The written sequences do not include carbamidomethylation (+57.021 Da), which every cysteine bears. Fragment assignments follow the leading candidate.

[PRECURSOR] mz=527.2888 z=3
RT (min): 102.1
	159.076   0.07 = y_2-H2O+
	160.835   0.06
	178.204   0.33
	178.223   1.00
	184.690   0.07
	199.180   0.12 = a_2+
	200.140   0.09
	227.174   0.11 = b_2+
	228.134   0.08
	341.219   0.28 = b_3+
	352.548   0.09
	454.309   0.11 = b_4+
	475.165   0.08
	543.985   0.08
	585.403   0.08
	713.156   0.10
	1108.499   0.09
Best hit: LLNLISK[GG]LFCSGT 90%
Precursor error: +0.4 ppm | Bonds covered: 3 of 12

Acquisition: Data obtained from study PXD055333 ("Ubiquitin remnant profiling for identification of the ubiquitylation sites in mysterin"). Species of origin: Homo sapiens. Sample details: strain: HEK293T; material: cells; genotype: mysterin wild type overexpression; extract: K-ε-GG ubiquitin remnant peptide enrichment. Protease used: trypsin. Fragmentation: HCD; instrument: Orbitrap Fusion Lumos.